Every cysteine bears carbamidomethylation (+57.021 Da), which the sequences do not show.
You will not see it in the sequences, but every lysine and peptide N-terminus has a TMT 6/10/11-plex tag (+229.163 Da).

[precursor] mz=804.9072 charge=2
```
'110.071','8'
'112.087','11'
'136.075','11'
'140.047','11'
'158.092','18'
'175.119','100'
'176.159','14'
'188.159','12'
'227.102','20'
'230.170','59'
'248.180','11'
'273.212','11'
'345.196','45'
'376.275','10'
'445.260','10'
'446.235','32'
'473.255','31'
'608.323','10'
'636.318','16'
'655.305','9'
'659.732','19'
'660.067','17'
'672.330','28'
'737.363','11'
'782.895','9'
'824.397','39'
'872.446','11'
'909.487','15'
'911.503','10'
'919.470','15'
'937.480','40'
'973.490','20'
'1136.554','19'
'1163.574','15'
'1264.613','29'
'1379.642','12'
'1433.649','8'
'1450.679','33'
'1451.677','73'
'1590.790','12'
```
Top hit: DQYTSLPEVGDR [99%]
Modifications: only the fixed ones
Chemical formula: C66[13C]4H110N17[15N]O25
Error: +0.3 ppm
Intensity explained: 69%
Cleavages seen: 8 of 11
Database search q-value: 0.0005
Source protein: Uricase (NEMVEDRAFT_v1g175574, A7SYI1)
Species: Nematostella vectensis
Precursor neutral mass: 1607.800 Da
Order not shown by the fragments: P7-E8, V9-D11
Annotation: 175.119 is y1 | 230.170 is tag ion | 345.196 is b1 | 937.480 is b6 | 824.397 is b5 | 446.235 is y4 | 473.255 is b2 | 1264.613 is y11 | 672.330 is y6 | 973.490 is y9 | 227.102 is int. PE | 1136.554 is y10 | 158.092 is y1-NH3 | 636.318 is b3 | 919.470 is b6-H2O | 909.487 is a6 | 1163.574 is b8 | 737.363 is b4 | 136.075 is immonium Y | 872.446 is y8 | 112.087 is immonium R-NH3 | 445.260 is a2 | 608.323 is a3 | 655.305 is y6-NH3

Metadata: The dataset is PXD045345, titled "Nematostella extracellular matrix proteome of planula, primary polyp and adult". The sample under study is from Nematostella vectensis. Recorded for this sample: material: decellularized mesoglea (extracellular matrix). The proteins had been digested by trypsin. Acquired on Q Exactive.